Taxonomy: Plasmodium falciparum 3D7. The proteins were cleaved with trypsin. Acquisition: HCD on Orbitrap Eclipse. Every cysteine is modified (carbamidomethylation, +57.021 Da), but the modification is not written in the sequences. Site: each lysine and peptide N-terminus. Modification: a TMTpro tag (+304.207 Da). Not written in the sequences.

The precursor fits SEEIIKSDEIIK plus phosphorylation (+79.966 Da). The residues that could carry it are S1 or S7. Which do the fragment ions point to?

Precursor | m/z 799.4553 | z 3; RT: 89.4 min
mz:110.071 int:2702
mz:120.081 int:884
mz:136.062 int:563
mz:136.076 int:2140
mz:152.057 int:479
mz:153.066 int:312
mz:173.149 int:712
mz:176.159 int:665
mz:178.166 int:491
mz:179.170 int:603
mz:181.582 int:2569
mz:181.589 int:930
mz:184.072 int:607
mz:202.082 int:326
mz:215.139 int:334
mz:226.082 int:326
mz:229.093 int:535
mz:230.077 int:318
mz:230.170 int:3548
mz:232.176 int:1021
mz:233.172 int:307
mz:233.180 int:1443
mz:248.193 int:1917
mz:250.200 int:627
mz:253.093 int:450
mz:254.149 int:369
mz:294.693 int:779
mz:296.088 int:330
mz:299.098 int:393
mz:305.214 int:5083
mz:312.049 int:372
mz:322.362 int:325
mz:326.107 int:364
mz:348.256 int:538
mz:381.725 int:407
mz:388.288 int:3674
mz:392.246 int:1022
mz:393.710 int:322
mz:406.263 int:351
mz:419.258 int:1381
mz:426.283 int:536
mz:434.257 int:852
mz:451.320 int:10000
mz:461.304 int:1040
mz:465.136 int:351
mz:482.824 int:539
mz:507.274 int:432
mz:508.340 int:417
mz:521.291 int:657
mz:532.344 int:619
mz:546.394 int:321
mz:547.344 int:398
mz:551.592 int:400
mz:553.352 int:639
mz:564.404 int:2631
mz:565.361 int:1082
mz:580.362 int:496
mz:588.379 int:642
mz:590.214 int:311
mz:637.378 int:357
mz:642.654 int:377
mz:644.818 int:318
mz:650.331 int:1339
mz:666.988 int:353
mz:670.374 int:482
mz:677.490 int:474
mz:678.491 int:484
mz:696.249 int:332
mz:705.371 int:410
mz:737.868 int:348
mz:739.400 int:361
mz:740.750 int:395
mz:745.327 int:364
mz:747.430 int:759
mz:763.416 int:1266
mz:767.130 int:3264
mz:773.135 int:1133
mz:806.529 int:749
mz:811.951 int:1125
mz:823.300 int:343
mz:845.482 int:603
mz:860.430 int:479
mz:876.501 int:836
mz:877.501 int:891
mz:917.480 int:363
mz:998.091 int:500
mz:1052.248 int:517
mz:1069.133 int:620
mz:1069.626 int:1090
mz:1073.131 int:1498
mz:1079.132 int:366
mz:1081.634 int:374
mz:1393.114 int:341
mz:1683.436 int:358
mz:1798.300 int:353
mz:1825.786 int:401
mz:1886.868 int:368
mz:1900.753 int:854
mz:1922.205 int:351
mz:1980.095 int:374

The modification is on S7: SEEIIKS[Phospho]DEIIK. S7, not S1, is consistent with b1 at 392.246, b3 at 650.331 and b4 at 763.416.

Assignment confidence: 99%
Peak labels: tag ion at 305.214, b1 at 392.246, y1 at 451.320, b2 at 521.291, y2-H2O at 546.394, y2 at 564.404, b3 at 650.331, y3 at 677.490, b4 at 763.416, y4 at 806.529, b9++ at 860.430, b5 at 876.501, b5 isotope at 877.501